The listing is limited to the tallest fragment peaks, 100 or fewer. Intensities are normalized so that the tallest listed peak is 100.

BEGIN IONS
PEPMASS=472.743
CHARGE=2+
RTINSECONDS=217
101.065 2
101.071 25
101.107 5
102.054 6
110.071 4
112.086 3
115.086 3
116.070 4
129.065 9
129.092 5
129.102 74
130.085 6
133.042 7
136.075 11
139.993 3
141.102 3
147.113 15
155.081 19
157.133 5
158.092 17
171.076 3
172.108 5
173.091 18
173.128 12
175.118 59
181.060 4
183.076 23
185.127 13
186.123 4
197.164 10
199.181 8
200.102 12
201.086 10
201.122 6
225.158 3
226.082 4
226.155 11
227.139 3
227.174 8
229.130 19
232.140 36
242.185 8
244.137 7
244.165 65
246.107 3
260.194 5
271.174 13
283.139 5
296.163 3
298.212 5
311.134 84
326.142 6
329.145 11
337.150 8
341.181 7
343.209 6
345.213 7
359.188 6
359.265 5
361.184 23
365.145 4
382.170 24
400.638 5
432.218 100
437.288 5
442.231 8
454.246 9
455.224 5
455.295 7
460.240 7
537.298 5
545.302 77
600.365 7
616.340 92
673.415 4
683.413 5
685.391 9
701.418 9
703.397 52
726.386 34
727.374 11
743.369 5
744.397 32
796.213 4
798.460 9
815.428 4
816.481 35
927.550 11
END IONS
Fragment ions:
| m/z | ion |
|---|---|
| 175.118 | y1 +R |
| 232.140 | y2 +G |
| 361.184 | y3 +E |
| 432.218 | y4 +A |
| 545.302 | y5 +L |
| 616.340 | y6 +A |
| 744.397 | y7 +Q |
| 815.428 | y8 +A |
| 201.086 | b2 +EA |
| 329.145 | b3 +Q |
| 158.092 | y1-NH3 |
| 726.386 | y7-H2O |
| 727.374 | y7-NH3 |
| 183.076 | b2-H2O |
| 311.134 | b3-H2O |
| 382.170 | b4-H2O |
| 102.054 | a1 |
| 173.091 | a2 |
| 157.133 | internal AL-CO |
| 172.108 | internal AQ-CO |
| 185.127 | internal AL |
| 200.102 | internal AQ |
| 101.071 | Imm-Q |
| 112.086 | Imm-R-NH3 |
Best candidate: EAQALAEGR (very strong, 99%)
Modifications: none | Formula: C38H65N13O15 | Theoretical neutral mass: 943.4723 Da | Intensity explained: 53%

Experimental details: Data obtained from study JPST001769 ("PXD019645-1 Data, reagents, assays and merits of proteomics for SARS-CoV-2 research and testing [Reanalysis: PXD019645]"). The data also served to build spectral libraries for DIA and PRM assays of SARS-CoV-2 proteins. Protease used: trypsin. Instrument | Orbitrap Fusion Lumos.